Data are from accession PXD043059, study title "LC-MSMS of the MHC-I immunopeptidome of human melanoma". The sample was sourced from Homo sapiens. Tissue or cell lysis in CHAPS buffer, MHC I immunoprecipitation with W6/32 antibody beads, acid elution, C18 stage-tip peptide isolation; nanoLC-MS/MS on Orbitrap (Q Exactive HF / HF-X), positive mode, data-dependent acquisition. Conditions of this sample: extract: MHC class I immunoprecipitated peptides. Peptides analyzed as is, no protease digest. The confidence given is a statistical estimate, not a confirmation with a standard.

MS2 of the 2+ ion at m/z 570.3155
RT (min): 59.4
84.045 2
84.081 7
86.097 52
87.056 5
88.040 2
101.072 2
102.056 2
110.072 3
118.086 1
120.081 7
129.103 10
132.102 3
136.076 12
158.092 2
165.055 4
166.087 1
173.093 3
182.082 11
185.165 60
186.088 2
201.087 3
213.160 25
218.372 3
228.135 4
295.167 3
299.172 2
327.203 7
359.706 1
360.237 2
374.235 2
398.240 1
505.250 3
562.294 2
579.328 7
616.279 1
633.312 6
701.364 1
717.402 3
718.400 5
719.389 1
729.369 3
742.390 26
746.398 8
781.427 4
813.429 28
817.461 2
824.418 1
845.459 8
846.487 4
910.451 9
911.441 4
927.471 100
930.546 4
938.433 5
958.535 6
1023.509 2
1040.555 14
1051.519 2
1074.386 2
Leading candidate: VLNAYRQLY, high
Theoretical neutral mass: 1138.6135 Da | Share of listed intensity explained: 77% | Protein's organism: Homo sapiens | Neutral mass: 1138.616 Da | Residues the ladder does not order: none
Marked peaks:
y7+	927.471
a2+	185.165
imm L/I	86.097
y6+	813.429
y5+	742.390
b2+	213.160
y8+	1040.555
imm Y	136.076
y1+	182.082
y7-NH3+	910.451
b7+	845.459
y4+	579.328
b3+	327.203
imm N	87.056
internal LN	228.135
y2+	295.167
internal NAYR	505.250
b6+	717.402
internal NA-CO	158.092
imm Q-NH3	84.045
imm Q	101.072
y4-NH3+	562.294
internal LNA	299.172
internal NA	186.088
b4+	398.240